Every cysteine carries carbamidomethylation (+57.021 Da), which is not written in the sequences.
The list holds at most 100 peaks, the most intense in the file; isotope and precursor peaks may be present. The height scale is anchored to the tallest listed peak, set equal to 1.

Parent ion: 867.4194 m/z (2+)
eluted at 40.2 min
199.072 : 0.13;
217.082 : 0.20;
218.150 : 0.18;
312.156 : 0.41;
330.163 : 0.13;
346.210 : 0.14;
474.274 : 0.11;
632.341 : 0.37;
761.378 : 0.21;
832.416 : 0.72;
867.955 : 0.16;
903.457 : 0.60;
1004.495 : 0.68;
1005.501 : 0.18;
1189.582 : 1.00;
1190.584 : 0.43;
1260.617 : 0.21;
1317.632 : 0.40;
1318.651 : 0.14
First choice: DTLSGAGQTAAESAQQAK
Posterior probability: 0.99
Close rivals: none found
Molecular formula: C69H116N22O30
Monoisotopic mass: 1732.8228 Da
Matched intensity: 95%
Cleavages seen: 13 of 17
Protein match: Seed biotin-containing protein SBP65 (LOC101259649, A0A3Q7HC92)
Neutral mass: 1732.824 Da
Stretches of unproven order: D1-T2, G7-Q8, S13-A14, A17-K18
Peaks accounted for:
- y2, 218.150
- y3, 346.210
- y4, 474.274
- y6, 632.341
- y7, 761.378
- y8, 832.416
- y9, 903.457
- y10, 1004.495
- y12, 1189.582
- y13, 1260.617
- y14, 1317.632
- b2, 217.082
- b3, 330.163
- b2-H2O, 199.072
- b3-H2O, 312.156
- y10 M+1, 1005.501
- y12 M+1, 1190.584

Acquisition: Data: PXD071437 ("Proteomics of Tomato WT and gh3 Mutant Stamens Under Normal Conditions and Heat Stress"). Sample organism: Solanum lycopersicum. Sample details: strain: Micro-Tom; material: stamens from 10 mm floral buds. enzyme=trypsin. Mass spectrometer used: Q Exactive.